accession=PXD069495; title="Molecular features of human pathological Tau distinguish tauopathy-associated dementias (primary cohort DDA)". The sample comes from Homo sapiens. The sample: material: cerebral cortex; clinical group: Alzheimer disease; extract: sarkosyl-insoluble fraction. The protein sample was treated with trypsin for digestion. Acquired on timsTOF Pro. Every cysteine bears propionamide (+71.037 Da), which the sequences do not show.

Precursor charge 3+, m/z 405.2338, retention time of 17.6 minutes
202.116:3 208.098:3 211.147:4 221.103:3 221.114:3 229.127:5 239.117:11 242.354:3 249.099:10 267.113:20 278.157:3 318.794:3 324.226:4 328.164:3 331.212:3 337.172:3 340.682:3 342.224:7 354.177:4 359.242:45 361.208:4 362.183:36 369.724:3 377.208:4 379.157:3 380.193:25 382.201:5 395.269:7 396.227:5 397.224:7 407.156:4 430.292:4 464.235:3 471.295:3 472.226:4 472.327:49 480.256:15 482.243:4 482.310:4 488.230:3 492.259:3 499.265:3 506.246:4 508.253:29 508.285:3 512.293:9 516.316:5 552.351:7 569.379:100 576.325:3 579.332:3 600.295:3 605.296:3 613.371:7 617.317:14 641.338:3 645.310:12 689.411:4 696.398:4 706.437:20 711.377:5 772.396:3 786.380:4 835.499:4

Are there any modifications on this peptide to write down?
None to report.

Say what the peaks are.
ion	m/z
y2-NH3	229.127
a2	239.117
b2-H2O	249.099
b2	267.113
y3	359.242
b3-H2O	362.183
b3	380.193
int(PIIA)	395.269
y4	472.327
a4	480.256
b4	508.253
y5-NH3	552.351
y5	569.379
a5	617.317
b5	645.310
y6-NH3	689.411
y6	706.437

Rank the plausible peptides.
HELQHPIIAR
Certainty: high, 99%
Alternatives: none close

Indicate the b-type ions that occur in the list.
b2, b3, b4 and b5.

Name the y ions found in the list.
y3, y4, y5 and y6.

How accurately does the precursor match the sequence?
The calculated value is m/z 405.2315, and the resulting error is +5.6 ppm.

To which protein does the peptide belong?
Contactin-associated protein-like 2 (CNTNAP2, Q9UHC6), residues 148 to 157.